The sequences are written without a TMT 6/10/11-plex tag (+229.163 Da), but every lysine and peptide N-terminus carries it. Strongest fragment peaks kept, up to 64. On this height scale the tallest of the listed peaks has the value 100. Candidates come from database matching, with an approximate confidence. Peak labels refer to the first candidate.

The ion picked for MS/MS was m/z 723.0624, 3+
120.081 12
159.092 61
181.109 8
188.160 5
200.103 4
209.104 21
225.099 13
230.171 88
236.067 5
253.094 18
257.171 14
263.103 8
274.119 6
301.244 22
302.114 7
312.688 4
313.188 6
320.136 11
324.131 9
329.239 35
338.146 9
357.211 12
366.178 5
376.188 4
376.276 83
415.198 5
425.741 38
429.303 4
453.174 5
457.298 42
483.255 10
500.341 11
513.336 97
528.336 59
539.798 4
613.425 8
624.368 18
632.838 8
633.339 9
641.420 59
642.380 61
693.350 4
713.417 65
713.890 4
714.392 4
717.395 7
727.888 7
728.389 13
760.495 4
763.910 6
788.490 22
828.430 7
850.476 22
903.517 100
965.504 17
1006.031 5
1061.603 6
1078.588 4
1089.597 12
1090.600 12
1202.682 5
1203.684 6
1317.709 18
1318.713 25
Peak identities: y1 = 376.276 | y2 = 513.336 | y2++ = 257.171 | y3 = 642.380 | y4 = 713.417 | y4++ = 357.211 | y5 = 850.476 | y5++ = 425.741 | y6 = 965.504 | y6++ = 483.255 | y7 = 1078.588 | y7++ = 539.798 | y8++ = 632.838 | b1 = 329.239 | b2 = 457.298 | b3 = 528.336 | b4 = 641.420 | b5 = 788.490 | b6 = 903.517 | b7 = 1089.597 | b8 = 1202.682 | b9 = 1317.709 | b10++ = 727.888 | y3-H2O = 624.368 | y3-H2O++ = 312.688 | a1 = 301.244 | a2 = 429.303 | a3 = 500.341 | a4 = 613.425 | a5 = 760.495 | a7 = 1061.603 | precursor-NH3+++ = 717.395 | int HA-CO = 181.109 | int QA = 200.103 | int HA = 209.104 | int DH-CO = 225.099 | int DH = 253.094 | int FD = 263.103 | int DW-CO = 274.119 | int DW = 302.114 | int QAL = 313.188 | int HAE-H2O = 320.136 | int DHA = 324.131 | int HAE = 338.146 | int LDH = 366.178 | int LFD = 376.188 | int DWL = 415.198 | int DHAE = 453.174 | imm. F = 120.081 | imm. W = 159.092 | intact tag = 230.171 | y8++ M+1 = 633.339 | b10++ M+1 = 728.389 | b7 M+1 = 1090.600 | b8 M+1 = 1203.684 | b9 M+1 = 1318.713
Proposed peptide: VQALFDWLDHAEHK
ID confidence: confident
Mass error: +1.2 ppm | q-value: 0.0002 | Protein match: Short stop, isoform H (shot, A1Z9J3) | Residues the ladder does not order: none

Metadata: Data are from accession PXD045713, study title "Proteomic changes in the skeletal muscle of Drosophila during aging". The origin of the sample is Drosophila melanogaster. Sample details: run type: fraction series; strain: w1118; material: thorax (skeletal muscle), male; mixed conditions: age 1 week and 8 weeks; fraction: 13. Digestion enzyme: trypsin. Spectra were acquired by HCD fragmentation; the instrument was Orbitrap Fusion.